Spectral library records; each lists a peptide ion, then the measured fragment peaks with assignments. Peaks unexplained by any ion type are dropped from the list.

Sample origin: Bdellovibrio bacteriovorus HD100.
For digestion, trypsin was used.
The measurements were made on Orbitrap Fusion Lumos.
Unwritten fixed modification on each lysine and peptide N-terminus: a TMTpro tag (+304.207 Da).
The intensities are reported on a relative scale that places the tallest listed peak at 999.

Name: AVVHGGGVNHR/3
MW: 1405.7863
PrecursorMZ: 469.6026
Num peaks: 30
110.071 606 H immonium
175.119 149 y1
195.087 45 internal-HG
237.134 19 internal-VH
252.109 18 internal-NH
295.151 36 y2-NH3
305.214 27 intact tag
312.178 34 y2
348.256 35 a1
356.227 63 b4(2+)
376.251 393 b1
384.738 61 b5(2+)
409.194 54 y3-NH3
417.209 281 y8(2+)
441.758 54 b7(2+)
447.325 77 a2
475.319 812 b2
525.288 19 y4
546.393 92 a3
548.313 25 b9(2+)
574.388 680 b3
582.309 55 y5
622.305 30 y6-NH3
639.331 204 y6
679.326 112 y7-NH3
696.353 999 y7
816.385 27 y8-NH3
833.411 269 y8
932.481 75 y9
1031.555 27 y10
Certainty: 99%

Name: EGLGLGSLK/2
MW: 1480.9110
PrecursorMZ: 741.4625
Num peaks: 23
305.214 397 intact tag
406.263 140 a1
434.256 935 b1
451.319 999 y1
491.276 390 b2
564.403 394 y2
576.365 285 a3
604.360 693 b3
651.436 341 y3
661.383 652 b4
708.455 906 y4
732.460 231 precursor-H2O(2+)
746.472 234 a5
774.465 712 b5
821.541 264 y5
831.488 353 b6
878.560 792 y6
900.508 155 b7-H2O
918.518 565 b7
991.645 167 y7
1013.599 156 b8-H2O
1031.602 459 b8
1048.665 727 y8
Certainty: 99%

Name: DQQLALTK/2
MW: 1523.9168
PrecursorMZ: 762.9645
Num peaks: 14
305.215 192 intact tag
420.241 999 b1
451.319 497 y1
548.300 148 b2
552.367 600 y2
665.451 409 y3
753.960 129 precursor-H2O(2+)
832.486 83 a5
860.478 533 b5
973.565 397 b6
977.632 98 y6
1074.613 142 b7
1087.676 84 y7-H2O
1105.688 634 y7
Certainty: 98%

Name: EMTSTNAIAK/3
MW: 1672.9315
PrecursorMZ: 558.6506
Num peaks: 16
216.097 62 internal-TN
305.214 66 intact tag
434.256 194 b1
451.319 450 y1
522.356 999 y2
565.296 298 b2
635.440 231 y3
648.333 90 b3-H2O
666.344 277 b3
706.478 61 y4
735.365 186 b4-H2O
753.375 207 b4
836.413 179 b5-H2O
854.422 128 b5
968.464 160 b6
1039.501 169 b7
Certainty: 99%

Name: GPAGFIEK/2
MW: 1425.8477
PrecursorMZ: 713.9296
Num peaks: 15
305.214 446 intact tag
362.236 556 b1
451.319 999 y1
502.333 155 a3
530.327 228 b3
580.361 479 y2
587.346 218 b4
693.450 346 y3
706.422 240 a5
734.413 582 b5
840.516 156 y4
847.507 609 b6
897.531 344 y5
976.543 425 b7
1065.620 404 y7
Certainty: 99%

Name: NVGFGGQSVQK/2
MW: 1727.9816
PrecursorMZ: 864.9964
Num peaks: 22
305.214 365 intact tag
419.256 999 b1
451.319 634 y1
490.330 307 a2
518.324 588 b2
562.351 248 y2-NH3
575.346 378 b3
579.379 606 y2
678.444 175 y3
694.420 172 a4
722.412 303 b4
765.477 332 y4
779.434 155 b5
836.456 176 b6
856.486 276 precursor-NH3(2+)
856.987 468 precursor-NH3(2+)+i
964.519 243 b7
1007.580 381 y7
1051.541 313 b8
1150.610 137 b9
1211.673 219 y9
1278.680 130 b10
Certainty: 99%